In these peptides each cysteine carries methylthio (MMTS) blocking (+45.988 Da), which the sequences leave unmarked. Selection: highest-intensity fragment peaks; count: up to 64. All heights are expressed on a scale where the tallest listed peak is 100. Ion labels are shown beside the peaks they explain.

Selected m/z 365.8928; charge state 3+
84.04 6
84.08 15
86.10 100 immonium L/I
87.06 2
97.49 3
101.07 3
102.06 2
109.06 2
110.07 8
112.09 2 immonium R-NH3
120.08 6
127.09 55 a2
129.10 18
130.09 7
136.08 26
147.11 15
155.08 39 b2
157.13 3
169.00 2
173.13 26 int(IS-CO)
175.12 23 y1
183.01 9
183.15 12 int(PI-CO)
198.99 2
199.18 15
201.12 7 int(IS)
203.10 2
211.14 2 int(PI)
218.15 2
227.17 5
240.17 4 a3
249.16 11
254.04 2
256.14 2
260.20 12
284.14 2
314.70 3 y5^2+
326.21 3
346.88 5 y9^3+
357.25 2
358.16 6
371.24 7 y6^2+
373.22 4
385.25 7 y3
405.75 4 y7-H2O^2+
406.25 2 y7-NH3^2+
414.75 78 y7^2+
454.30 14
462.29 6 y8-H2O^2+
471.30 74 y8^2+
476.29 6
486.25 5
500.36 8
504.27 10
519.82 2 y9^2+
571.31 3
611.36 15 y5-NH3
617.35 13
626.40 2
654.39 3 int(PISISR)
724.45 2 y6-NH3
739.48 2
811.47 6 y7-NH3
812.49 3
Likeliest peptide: GPISISRPIR
Confidence in the match: high, 99%
Calculated mass: 1094.6560 Da
Precursor mass error: +0.5 ppm
Intensity explained: 65%
Source protein: Cytosolic neutral trehalase (NTH1, P32356)
Protein positions: 613-622
Organism: Saccharomyces cerevisiae
Observed mass: 1094.657 Da
Stretches of unproven order: S6-R7, P8-I9

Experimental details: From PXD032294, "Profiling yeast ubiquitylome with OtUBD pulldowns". Sample from Saccharomyces cerevisiae. The sample: material: whole cell lysate, affinity pulldown eluate; medium: YPD; time: mid-exponential phase. Digest: trypsin. Spectrometer: Q Exactive.